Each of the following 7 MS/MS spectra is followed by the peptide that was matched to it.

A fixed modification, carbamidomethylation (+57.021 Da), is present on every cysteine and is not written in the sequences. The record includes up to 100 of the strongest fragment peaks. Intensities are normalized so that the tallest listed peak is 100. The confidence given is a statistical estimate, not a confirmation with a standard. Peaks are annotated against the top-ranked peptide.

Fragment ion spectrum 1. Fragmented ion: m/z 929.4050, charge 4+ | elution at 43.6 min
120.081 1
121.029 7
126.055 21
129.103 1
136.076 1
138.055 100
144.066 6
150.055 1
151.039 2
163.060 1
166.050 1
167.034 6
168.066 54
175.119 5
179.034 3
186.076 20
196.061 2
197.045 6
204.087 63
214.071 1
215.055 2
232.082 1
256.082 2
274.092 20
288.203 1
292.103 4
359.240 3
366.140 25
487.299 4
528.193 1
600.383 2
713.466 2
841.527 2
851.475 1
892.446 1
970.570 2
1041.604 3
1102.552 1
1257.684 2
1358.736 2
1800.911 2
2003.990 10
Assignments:
175.119,y(1)
288.203,y(2)
359.240,y(3)
487.299,y(4)
600.383,y(5)
713.466,y(6)
841.527,y(7)
970.570,y(8)
1041.604,y(9)
1257.684,y(11)
1358.736,y(12)
138.055,ox HexNAc fragment
144.066,ox HexNAc fragment
168.066,ox HexNAc-2H2O
186.076,ox HexNAc-H2O
204.087,ox HexNAc
274.092,ox NeuAc-H2O
292.103,ox NeuAc
366.140,ox HexHexNAc
528.193,ox Hex2HexNAc
1800.911,Y0
2003.990,Y1
Best hit: AEN[+1913.6770]QTSEAEQLIQAIR
Assignment confidence: high
Next best: n/a
PTMs: an N-glycan of composition HexNAc4Hex5NeuAc1 on N3
Monoisotopic mass: 3713.5784 Da
Precursor mass error: +3.4 ppm
Explained intensity: 84%

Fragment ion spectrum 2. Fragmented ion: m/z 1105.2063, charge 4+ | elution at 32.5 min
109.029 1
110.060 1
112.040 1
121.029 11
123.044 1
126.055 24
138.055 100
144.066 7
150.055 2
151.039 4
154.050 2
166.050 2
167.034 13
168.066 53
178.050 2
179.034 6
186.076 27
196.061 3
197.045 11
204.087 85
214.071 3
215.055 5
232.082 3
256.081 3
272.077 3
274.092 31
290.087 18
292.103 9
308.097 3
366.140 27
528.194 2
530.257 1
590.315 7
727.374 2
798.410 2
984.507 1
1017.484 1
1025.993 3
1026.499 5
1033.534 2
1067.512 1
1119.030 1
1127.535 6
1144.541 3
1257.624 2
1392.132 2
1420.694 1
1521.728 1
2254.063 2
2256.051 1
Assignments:
590.315,y(6)
727.374,y(7)
798.410,y(8)
984.507,y(10)
1144.541,y(11)
1257.624,y(12)
1420.694,y(13)
1521.728,y(14)
530.257,b(5)
138.055,ox HexNAc fragment
144.066,ox HexNAc fragment
168.066,ox HexNAc-2H2O
186.076,ox HexNAc-H2O
204.087,ox HexNAc
274.092,ox NeuAc-H2O
292.103,ox NeuAc
366.140,ox HexHexNAc
528.194,ox Hex2HexNAc
1025.993,Y0(2+)
2254.063,Y1
1026.499,Y0(2+) isotope
Best hit: SSLNQTYICSVAHPASSTK, glycosylated (about 2367 Da of glycan, composition uncertain)
Assignment confidence: high
Next best: n/a

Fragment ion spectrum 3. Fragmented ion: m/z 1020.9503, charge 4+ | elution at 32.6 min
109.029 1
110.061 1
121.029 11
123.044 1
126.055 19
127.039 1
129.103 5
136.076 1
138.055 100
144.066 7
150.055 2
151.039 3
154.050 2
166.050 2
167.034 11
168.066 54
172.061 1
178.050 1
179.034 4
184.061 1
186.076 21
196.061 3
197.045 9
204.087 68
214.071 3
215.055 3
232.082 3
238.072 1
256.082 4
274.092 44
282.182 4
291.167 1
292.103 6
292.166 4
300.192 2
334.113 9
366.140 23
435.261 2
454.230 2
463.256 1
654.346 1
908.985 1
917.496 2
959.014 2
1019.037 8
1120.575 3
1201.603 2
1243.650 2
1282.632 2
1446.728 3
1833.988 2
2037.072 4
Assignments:
291.167,y(3)
454.230,y(4)
654.346,y(6)
1243.650,y(12)
300.192,b(3)
463.256,b(4)
129.103,y(1)-H2O
282.182,b(3)-H2O
435.261,a(4)
138.055,ox HexNAc fragment
144.066,ox HexNAc fragment
168.066,ox HexNAc-2H2O
186.076,ox HexNAc-H2O
204.087,ox HexNAc
274.092,ox NeuAc-H2O
292.103,ox NeuAc
366.140,ox HexHexNAc
917.496,Y0(2+)
1019.037,Y1(2+)
1120.575,Y2(2+)
1201.603,Y3(2+)
1282.632,Y4(2+)
1833.988,Y0
2037.072,Y1
292.166,int. YK
136.076,Imm-Y
Best hit: LSVYKPLAGN[+2245.7990]HSLYGSK selected as M+1
Assignment confidence: high
Next best: n/a
PTMs: an N-glycan of composition HexNAc5Hex4NeuAc2 on N10
Monoisotopic mass: 4078.7775 Da
Explained intensity: 78%

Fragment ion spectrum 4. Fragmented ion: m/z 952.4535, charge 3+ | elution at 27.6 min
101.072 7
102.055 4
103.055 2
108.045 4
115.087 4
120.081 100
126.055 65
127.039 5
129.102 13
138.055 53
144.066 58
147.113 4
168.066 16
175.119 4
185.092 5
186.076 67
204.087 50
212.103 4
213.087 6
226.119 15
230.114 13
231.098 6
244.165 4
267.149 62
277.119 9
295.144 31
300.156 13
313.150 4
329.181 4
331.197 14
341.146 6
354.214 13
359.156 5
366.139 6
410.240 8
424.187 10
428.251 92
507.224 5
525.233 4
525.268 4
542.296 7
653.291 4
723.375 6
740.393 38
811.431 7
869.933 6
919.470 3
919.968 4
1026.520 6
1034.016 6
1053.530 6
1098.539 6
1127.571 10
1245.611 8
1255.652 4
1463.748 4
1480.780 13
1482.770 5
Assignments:
147.113,y(1)
331.197,y(3)
428.251,y(4)
542.296,y(5)
740.393,y(7)
811.431,y(8)
1026.520,y(10)
1127.571,y(11)
1255.652,y(12)
1480.780,y(14)
869.933,y(16)(2+)
919.470,y(17)(2+)
1034.016,y(19)(2+)
1098.539,y(20)(2+)
295.144,b(2)
424.187,b(3)
525.233,b(4)
653.291,b(5)
129.102,y(1)-H2O
410.240,y(4)-H2O
525.268,y(5)-NH3
723.375,y(7)-NH3
1463.748,y(14)-NH3
507.224,b(4)-H2O
267.149,a(2)
138.055,ox HexNAc fragment
144.066,ox HexNAc fragment
168.066,ox HexNAc-2H2O
186.076,ox HexNAc-H2O
204.087,ox HexNAc
366.139,ox HexHexNAc
1245.611,Y0(2+)
185.092,int. PS
212.103,int. NP
213.087,int. ET-H2O
226.119,int. PQ
230.114,int. TQ
231.098,int. ET
277.119,int. FE
313.150,int. PTN
329.181,int. TQV
341.146,int. ETQ-H2O
354.214,int. PQK
359.156,int. ETQ
101.072,Imm-Q
102.055,Imm-E
120.081,Imm-F
919.968,y(17)(2+) isotope
Best hit: FFETQVEEPQKTNTAPTNPPSK and O-linked sugar of composition HexNAc1Hex1 (+365.132 Da), position not fixed by the fragments
Assignment confidence: high
Next best: n/a

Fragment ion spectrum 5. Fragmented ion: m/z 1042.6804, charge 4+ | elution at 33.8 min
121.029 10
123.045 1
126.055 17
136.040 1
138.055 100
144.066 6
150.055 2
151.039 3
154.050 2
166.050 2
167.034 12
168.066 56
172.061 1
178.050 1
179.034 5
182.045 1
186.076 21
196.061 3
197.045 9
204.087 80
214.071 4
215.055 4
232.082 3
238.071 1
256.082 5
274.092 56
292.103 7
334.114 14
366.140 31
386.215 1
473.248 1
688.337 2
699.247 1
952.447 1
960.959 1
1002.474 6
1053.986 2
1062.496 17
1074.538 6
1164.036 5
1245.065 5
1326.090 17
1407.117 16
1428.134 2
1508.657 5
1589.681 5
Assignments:
386.215,y(4)
473.248,y(5)
688.337,y(8)
1074.538,y(11)
138.055,ox HexNAc fragment
144.066,ox HexNAc fragment
168.066,ox HexNAc-2H2O
186.076,ox HexNAc-H2O
204.087,ox HexNAc
274.092,ox NeuAc-H2O
292.103,ox NeuAc
366.140,ox HexHexNAc
960.959,Y0(2+)
1062.496,Y1(2+)
1164.036,Y2(2+)
1245.065,Y3(2+)
1326.090,Y4(2+)
1407.117,Y5(2+)
Best hit: RN[+2245.7990]STLCDLCIGSASGPGR selected as M+1
Assignment confidence: high
Next best: n/a
PTMs: an N-glycan of composition HexNAc5Hex4NeuAc2 on N2
Monoisotopic mass: 4165.6932 Da
Explained intensity: 78%

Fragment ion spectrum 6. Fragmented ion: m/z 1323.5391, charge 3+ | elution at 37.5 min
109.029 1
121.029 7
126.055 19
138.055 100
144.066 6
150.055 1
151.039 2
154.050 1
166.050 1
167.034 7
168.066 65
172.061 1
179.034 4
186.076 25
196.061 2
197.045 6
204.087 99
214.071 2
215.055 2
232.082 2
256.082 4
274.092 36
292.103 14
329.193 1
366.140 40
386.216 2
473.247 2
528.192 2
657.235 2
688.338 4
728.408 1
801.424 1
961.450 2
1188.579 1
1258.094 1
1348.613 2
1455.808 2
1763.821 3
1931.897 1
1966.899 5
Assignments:
329.193,y(3)
386.216,y(4)
473.247,y(5)
688.338,y(8)
801.424,y(9)
961.450,y(10)
1188.579,y(12)
1348.613,y(13)
138.055,ox HexNAc fragment
144.066,ox HexNAc fragment
168.066,ox HexNAc-2H2O
186.076,ox HexNAc-H2O
204.087,ox HexNAc
274.092,ox NeuAc-H2O
292.103,ox NeuAc
366.140,ox HexHexNAc
528.192,ox Hex2HexNAc
657.235,ox HexHexNAcNeuAc
1763.821,Y0
1966.899,Y1
Best hit: NSTLCNLCIGSASGPGR plus an N-glycan of composition HexNAc4Hex5NeuAc2 (+2204.772 Da), site not determined
Assignment confidence: high
Next best: n/a

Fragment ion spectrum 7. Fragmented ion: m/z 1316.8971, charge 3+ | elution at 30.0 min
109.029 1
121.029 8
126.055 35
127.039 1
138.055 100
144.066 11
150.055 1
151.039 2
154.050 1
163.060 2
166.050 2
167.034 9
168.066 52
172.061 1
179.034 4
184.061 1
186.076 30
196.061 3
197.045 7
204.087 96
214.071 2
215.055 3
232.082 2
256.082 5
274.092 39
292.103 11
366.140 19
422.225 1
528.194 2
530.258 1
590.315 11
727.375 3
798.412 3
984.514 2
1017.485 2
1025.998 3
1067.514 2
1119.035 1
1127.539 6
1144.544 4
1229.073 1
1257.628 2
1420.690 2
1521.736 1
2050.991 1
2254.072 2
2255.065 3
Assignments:
422.225,y(4)
590.315,y(6)
727.375,y(7)
798.412,y(8)
984.514,y(10)
1144.544,y(11)
1257.628,y(12)
1420.690,y(13)
1521.736,y(14)
530.258,b(5)
138.055,ox HexNAc fragment
144.066,ox HexNAc fragment
168.066,ox HexNAc-2H2O
186.076,ox HexNAc-H2O
204.087,ox HexNAc
274.092,ox NeuAc-H2O
292.103,ox NeuAc
366.140,ox HexHexNAc
528.194,ox Hex2HexNAc
1025.998,Y0(2+)
1127.539,Y1(2+)
1229.073,Y2(2+)
2050.991,Y0
2254.072,Y1
2255.065,Y1 isotope
Best hit: SSLNQTYICSVAHPASSTK with an N-glycan of about 1898 Da, composition not settled
Assignment confidence: high
Next best: n/a

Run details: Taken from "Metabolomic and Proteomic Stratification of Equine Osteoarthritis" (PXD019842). Sample origin: Equus caballus. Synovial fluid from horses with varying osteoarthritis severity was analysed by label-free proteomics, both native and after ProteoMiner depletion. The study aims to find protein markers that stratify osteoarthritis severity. Digest: trypsin. MS/MS acquired on Q Exactive.